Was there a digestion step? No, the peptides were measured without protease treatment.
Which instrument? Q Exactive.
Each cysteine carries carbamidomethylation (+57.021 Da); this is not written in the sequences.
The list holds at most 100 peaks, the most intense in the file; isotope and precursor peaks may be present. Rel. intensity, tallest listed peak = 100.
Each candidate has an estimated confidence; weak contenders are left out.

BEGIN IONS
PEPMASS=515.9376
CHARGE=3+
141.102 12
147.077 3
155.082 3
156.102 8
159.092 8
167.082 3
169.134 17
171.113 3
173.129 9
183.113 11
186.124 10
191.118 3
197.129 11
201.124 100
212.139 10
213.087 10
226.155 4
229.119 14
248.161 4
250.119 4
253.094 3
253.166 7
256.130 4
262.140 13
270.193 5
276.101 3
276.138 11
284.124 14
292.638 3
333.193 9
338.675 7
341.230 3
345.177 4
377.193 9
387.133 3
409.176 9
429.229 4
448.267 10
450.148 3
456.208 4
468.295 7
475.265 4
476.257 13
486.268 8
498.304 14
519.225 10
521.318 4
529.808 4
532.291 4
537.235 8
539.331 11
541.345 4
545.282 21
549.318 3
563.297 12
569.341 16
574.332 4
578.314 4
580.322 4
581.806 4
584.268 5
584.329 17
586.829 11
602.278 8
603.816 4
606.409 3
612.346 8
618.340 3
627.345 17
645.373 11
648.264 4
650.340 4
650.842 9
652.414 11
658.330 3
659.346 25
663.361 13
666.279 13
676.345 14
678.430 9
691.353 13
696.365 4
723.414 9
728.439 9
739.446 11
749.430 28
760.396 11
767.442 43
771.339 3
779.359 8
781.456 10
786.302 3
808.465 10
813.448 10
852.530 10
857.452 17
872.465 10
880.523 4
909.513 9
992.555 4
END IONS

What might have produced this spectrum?
DIIRAPTIEQM[Oxidation]KD
Est. probability: 99%

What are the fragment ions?
201.12: a(2) | 229.12: b(2) | 262.14: y(2) | 341.23: int(IRA) | 345.18: y(3)-CH4SO | 409.18: y(3) | 498.30: b(4) | 519.23: y(4)-H2O | 537.24: y(4) | 541.35: a(5) | 569.34: b(5) | 602.28: y(5)-CH4SO | 627.35: y(11)-CH4SO(2+) | 648.26: y(5)-H2O | 650.34: y(11)-H2O(2+) | 659.35: y(11)(2+) | 666.28: y(5) | 739.45: a(7) | 749.43: b(7)-H2O | 767.44: b(7) | 779.36: y(6) | 852.53: a(8) | 880.52: b(8)